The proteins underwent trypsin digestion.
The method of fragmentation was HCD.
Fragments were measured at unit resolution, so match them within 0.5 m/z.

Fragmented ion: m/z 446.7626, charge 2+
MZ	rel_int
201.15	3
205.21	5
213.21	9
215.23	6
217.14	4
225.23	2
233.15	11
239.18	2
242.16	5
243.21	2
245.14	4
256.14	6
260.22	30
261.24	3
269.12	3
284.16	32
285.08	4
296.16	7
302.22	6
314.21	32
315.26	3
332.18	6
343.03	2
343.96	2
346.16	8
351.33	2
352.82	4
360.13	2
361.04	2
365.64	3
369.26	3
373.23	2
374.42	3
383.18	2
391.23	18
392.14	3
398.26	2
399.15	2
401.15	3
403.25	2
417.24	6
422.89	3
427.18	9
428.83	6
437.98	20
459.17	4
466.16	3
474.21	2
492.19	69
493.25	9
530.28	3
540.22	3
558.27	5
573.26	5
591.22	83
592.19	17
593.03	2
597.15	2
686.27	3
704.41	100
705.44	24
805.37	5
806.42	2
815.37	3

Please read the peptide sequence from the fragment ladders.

Precursor (2+) at m/z 446.7626: neutral mass 891.511 Da.

We read the y series from the C-terminus, starting from water plus a proton (19.018):
y2 260.22: +241.20 = a gap that may be K/Q + L/I (this step gives no order)
y3 391.23: +131.01 = M
y4 492.19: +100.96 = T
y5 591.22: +99.03 = V
y6 704.41: +113.19 = L/I
y7 805.37: +100.96 = T
From the last y ion up to MH+: 87.15 = S

b series, read from the N-terminus, beginning at a proton (1.007):
b ion 302.22: +301.21 = a gap that may be D + W (this step gives no order)
b ion 401.15: +98.93 = V

These singly charged ions give only part of the sequence: STLVTM<241.20>. Leu and Ile weigh the same, so both are written L.

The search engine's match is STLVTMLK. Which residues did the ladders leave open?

LK weighs 241.179, for the gap of 241.20.
Calculated mass 891.510 Da; observed 891.511 Da.

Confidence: 0.99
Fragment ions: y2-H2O = 242.16 | y2 = 260.22 | b3-H2O = 284.16 | b3 = 302.22 | y3 = 391.23 | y3 13C = 392.14 | b4 = 401.15 | parent-H2O 2+ = 437.98 | y4 = 492.19 | y4 13C = 493.25 | y5-H2O = 573.26 | y5 = 591.22 | y5 13C = 592.19 | y6 = 704.41 | y6 13C = 705.44 | y7 = 805.37 | y7 13C = 806.42